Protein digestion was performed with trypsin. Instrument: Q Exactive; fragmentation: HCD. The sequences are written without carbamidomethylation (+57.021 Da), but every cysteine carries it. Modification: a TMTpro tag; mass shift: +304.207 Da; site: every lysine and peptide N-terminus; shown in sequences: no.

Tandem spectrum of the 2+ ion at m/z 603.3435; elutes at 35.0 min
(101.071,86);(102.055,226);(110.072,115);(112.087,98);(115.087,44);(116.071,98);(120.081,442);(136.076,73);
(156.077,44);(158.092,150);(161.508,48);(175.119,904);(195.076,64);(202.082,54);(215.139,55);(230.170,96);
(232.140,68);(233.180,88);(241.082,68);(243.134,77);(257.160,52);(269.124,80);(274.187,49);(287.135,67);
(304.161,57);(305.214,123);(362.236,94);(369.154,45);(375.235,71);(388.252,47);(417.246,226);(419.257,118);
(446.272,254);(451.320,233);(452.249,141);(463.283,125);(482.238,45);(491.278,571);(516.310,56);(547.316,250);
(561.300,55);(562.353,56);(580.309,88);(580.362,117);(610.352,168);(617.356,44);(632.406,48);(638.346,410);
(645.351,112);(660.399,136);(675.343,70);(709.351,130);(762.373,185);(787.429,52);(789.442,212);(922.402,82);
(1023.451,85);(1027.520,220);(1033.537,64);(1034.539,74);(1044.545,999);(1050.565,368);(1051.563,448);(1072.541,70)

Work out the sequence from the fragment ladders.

From precursor m/z 603.3435 and charge 2+, the neutral mass comes to 1204.672 Da.

Take water plus a proton (19.018) as the start and read the y series from the C-terminus:
y1 175.119: +156.101 = R
y2 304.161: +129.042 = E
y3 417.246: +113.085 = L/I
y ion 787.429: +370.183 = a gap that this step does not resolve
Final y -> MH+: 418.25 = N with the terminal +304.21

b ions read from the N-terminal end; the starting point is a proton (1.007):
b1 419.257: +418.250 = N with the terminal +304.21
b2 547.316: +128.059 = Q
b3 660.399: +113.083 = L/I
b4 789.442: +129.043 = E
Step from the last b ion to MH+ less water: 398.23 = a gap that this step does not resolve

The match is NQLEIER (calculated mass 1204.674 Da). Telling L from I takes more than these masses.

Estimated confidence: almost certain
Fragment annotation: 101.071: Imm-Q, 102.055: Imm-E, 112.087: Imm-R-NH3, 158.092: y1-NH3, 175.119: y1, 287.135: y2-NH3, 304.161: y2, 305.214: whole tag, 417.246: y3, 419.257: b1, 547.316: b2, 632.406: a3, 660.399: b3, 787.429: y6, 789.442: b4